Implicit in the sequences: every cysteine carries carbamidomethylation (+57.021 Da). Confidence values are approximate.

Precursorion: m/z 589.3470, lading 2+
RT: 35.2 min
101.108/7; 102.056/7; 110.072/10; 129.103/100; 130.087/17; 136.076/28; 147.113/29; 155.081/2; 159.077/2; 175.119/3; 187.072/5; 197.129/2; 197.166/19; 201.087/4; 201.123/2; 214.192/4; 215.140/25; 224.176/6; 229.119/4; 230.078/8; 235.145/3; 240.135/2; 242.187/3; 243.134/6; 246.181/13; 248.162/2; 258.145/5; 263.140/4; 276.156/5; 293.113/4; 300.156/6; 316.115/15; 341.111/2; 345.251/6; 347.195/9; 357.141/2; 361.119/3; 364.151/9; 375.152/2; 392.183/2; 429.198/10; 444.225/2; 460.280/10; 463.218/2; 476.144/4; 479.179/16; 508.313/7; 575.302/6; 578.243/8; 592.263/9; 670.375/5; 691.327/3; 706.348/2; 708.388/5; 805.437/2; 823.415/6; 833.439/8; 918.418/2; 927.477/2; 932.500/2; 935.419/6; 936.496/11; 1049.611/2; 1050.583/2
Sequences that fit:
1. KIIDAEYVVK - 99%
Precursor mass error: +3.4 ppm; Backbone bonds with an ion: 7 of 9; From protein: Pyruvate, phosphate dikinase (HMPREF9195_01616, A0AA87NSD1); Position in protein: 338-347; Neutral mass: 1176.679 Da; Order not fixed by the main ion series: K1-I2, A5-E6
Peaks accounted for: 147.113 [y1+], 246.181 [y2+], 345.251 [y3+], 508.313 [y4+], 708.388 [y6+], 823.415 [y7+], 936.496 [y8+], 242.187 [b2+], 670.375 [b6+], 833.439 [b7+], 932.500 [b8+], 129.103 [y1-H2O+], 130.087 [y1-NH3+], 224.176 [b2-H2O+], 101.108 [a1+], 214.192 [a2+], 300.156 [internal-IDA], 316.115 [internal-DAE], 364.151 [internal-AEY], 392.183 [internal-EYV], 429.198 [internal-IDAE], 463.218 [internal-AEYV], 479.179 [internal-DAEY], 102.056 [E immonium], 136.076 [Y immonium]

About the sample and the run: Recorded for this sample: material: cell pellet. The protease here was trypsin. Instrument used: Q Exactive.